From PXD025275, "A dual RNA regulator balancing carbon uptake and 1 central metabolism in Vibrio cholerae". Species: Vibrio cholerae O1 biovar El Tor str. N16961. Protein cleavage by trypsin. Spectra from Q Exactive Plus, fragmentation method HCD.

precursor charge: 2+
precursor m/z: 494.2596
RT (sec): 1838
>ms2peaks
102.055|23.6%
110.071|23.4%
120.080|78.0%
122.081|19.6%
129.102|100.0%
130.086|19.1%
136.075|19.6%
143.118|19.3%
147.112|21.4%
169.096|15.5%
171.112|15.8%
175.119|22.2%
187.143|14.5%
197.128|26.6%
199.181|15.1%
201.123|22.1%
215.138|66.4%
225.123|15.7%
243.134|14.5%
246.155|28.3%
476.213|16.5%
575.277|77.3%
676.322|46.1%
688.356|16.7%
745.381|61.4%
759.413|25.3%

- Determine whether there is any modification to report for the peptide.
  No, there is none to report.

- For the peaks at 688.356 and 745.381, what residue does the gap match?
  Peak-to-peak difference 57.025; matches glycine (G), residue mass 57.021.

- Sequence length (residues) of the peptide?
  The peptide has 9 residues.

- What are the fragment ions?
  102.06  a1
143.12  int(LG-CO)
171.11  int(LG)
175.12  y1
215.14  a2
225.12  b2-H2O
243.13  b2
246.16  y2
476.21  y4
575.28  y5
688.36  y6
745.38  y7

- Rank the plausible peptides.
  ELGLVDDAR [almost certain, 99%]

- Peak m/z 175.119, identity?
  At m/z 175.119 the ion is y1, which denotes the last residue (R), charge 1+.

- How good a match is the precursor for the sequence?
  The calculated m/z is 494.2589, so the error is +1.4 ppm.

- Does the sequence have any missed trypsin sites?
  No.

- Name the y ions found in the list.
  y1, y2, y4, y5, y6 and y7.